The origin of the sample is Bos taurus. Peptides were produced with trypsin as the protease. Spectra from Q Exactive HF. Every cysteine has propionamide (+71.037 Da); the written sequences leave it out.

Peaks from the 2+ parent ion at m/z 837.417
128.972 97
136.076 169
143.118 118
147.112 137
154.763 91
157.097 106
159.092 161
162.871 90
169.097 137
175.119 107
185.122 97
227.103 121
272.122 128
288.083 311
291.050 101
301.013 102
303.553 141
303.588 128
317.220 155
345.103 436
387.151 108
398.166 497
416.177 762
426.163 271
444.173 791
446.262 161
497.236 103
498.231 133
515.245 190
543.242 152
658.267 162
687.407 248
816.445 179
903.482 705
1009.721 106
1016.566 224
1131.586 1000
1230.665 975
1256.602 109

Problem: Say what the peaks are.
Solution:
* 147.112 = y1 +K
* 317.220 = y3 +GL
* 446.262 = y4 +E
* 687.407 = y6 +LQ
* 816.445 = y7 +E
* 903.482 = y8 +S
* 1016.566 = y9 +I
* 1131.586 = y10 +D
* 1230.665 = y11 +V
* 288.083 = b3 +N[Deamidated]GD
* 345.103 = b4 +G
* 444.173 = b5 +V
* 543.242 = b6 +V
* 658.267 = b7 +D
* 426.163 = b5-H2O
* 416.177 = a5
* 515.245 = a6
* 157.097 = int. GV
* 272.122 = int. DGV

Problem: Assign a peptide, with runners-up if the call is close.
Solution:
1. N[Deamidated]GDGVVDISELQEGLK (98%)

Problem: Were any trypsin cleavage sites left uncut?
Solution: None.

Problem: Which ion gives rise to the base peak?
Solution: That peak, m/z 1131.586, is y10: the last 10 residues (DISELQEGLK), charge 1+.

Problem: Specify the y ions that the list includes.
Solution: y1, y3, y4, y6, y7, y8, y9, y10 and y11.

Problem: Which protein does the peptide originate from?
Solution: Mitochondrial adenyl nucleotide antiporter SLC25A24 (SLC25A24, A5PJZ1), residues 34 to 49.